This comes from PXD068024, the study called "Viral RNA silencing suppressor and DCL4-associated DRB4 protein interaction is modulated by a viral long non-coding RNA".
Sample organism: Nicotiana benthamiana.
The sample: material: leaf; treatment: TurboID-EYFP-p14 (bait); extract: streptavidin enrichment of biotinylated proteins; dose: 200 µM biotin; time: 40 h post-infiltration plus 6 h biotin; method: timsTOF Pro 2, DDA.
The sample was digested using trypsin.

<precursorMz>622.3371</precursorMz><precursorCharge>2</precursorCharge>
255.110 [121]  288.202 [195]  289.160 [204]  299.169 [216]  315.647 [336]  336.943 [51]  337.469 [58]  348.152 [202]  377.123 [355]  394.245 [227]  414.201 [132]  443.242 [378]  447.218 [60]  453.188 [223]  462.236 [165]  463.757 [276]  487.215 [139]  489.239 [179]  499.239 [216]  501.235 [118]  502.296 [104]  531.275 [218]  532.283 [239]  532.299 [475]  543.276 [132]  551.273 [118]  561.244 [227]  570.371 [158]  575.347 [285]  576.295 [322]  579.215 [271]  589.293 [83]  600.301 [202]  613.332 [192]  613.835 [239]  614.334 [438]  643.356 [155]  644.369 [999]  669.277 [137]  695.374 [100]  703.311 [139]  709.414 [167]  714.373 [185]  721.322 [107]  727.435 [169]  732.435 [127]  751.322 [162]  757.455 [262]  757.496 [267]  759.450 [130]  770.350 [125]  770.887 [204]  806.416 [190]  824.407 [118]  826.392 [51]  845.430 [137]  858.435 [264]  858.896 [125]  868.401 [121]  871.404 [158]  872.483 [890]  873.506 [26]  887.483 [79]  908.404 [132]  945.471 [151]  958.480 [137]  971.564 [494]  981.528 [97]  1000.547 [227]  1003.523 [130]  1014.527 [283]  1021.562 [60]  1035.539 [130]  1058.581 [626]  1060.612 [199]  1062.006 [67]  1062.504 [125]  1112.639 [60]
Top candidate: GQSVDILEINR
Certainty: 0.99
Mods: none
Chemical formula: C52H90N16O19
Calculated mass: 1242.6568 Da
Mass error: +2.3 ppm
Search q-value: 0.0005
Residues the ladder does not order: G1-Q2, L7-I9, N10-R11
Fragment assignments:
255.110	b3-H2O
289.160	y2
487.215	b5
600.301	b6
613.332	parent-H2O++
613.835	parent-H2O++ 13C
644.369	y5
695.374	b7-H2O
757.455	y6
824.407	b8-H2O
872.483	y7
971.564	y8
1058.581	y9